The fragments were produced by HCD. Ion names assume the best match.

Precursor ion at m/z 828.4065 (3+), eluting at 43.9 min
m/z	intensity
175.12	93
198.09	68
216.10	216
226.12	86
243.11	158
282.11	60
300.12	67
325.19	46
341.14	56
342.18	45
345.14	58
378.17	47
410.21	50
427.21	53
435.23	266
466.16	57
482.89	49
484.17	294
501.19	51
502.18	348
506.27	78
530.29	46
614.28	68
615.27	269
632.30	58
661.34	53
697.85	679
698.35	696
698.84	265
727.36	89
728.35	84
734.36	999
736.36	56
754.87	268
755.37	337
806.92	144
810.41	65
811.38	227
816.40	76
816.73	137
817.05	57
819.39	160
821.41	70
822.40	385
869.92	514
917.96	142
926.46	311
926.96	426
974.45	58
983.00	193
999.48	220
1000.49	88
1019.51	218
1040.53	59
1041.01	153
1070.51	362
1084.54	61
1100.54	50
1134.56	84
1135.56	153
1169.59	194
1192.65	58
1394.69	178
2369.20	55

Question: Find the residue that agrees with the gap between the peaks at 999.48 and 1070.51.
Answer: It works out to 71.03, which fits alanine (A) (residue mass 71.04).

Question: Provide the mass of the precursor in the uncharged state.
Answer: M = (m/z − 1.00728) × 3 = 2482.198 Da.

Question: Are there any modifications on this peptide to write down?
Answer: No.

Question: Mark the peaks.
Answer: 175.12 y1 +R, 435.23 y3 +PY, 506.27 y4 +A, 734.36 y6 +PM, 999.48 y8 +QH, 1070.51 y9 +A, 1169.59 y10 +V, 1394.69 y12 +PQ, 697.85 y12^2+, 754.87 y13^2+ +N, 819.39 y14^2+ +E, 869.92 y15^2+ +T, 926.46 y16^2+ +L, 983.00 y17^2+ +L, 1040.53 y18^2+ +D, 1134.56 y20^2+ +TS, 216.10 b2 +QS, 632.30 b6, 810.41 y14-H2O^2+, 917.96 y16-NH3^2+, 198.09 b2-H2O, 300.12 b3-NH3, 501.19 b5-H2O, 502.18 b5-NH3, 614.28 b6-H2O, 615.27 b6-NH3, 727.36 b7-H2O, 728.35 b7-NH3, 822.40 precursor-H2O^3+, 226.12 internal PQ, 325.19 internal PQV, 341.14 internal ENP, 345.14 internal TEN, 661.34 internal PQVAQH, 698.35 y12^2+ iso1, 755.37 y13^2+ iso1, 926.96 y16^2+ iso1

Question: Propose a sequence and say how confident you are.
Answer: QSTSDLLTENPQVAQHPMAPYR
P(correct): 99%

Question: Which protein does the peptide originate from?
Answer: RIB43A-like with coiled-coils protein 1 (RIBC1, Q8N443), residues 247 to 268.

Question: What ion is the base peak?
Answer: The peak at m/z 734.36 belongs to y6, i.e. the last 6 residues (PMAPYR), charge 1+.

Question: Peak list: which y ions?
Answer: y1, y3, y4, y6, y8, y9, y10, y12, y13, y14, y15, y16, y17, y18 and y20.